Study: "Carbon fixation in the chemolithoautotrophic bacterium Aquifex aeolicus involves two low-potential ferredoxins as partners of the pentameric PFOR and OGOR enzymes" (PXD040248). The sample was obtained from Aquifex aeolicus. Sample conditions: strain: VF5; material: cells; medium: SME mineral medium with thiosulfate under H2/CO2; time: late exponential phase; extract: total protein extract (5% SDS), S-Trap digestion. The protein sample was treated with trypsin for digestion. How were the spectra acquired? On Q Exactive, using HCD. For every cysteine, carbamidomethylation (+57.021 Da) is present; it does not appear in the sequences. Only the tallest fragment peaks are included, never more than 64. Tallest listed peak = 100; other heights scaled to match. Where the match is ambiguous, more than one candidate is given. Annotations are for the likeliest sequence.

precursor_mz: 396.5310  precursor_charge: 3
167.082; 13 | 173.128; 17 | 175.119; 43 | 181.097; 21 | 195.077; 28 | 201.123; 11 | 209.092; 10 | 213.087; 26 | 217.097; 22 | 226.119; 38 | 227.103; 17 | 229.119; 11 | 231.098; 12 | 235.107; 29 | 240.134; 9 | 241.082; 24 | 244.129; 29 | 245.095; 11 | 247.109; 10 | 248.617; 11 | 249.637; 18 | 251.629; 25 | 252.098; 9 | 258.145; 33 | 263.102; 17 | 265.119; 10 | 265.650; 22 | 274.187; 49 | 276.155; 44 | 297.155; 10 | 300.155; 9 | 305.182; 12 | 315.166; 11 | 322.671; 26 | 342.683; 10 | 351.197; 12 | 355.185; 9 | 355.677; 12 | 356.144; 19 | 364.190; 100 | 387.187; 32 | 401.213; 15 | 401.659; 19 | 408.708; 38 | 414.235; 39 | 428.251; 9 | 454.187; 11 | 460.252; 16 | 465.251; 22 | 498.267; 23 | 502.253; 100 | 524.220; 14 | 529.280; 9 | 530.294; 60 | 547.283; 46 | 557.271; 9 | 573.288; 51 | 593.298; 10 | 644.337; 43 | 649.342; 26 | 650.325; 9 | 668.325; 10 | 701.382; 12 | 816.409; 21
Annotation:
ion	m/z
y2 +EK	276.155
y4 +PE	502.253
y4^2+	251.629
y5 +A	573.288
y6 +K	701.382
y6^2+	351.197
y7 +D	816.409
y7^2+	408.708
y8^2+ +I	465.251
y2-18	258.145
y3-18	387.187
y6-17^2+	342.683
b2-18	241.082
b6-18	668.325
a2	231.098
int DKA	315.166
int PEE	356.144
int IDKA	428.251
Best hit: EEIDKAPEEK (confidence 99%)
Monoisotopic mass: 1186.5717 Da
Share of listed intensity explained: 32%
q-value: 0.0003
Peptide ends: one end was not made by the enzyme
Order not shown by the fragments: P7-E8, E9-K10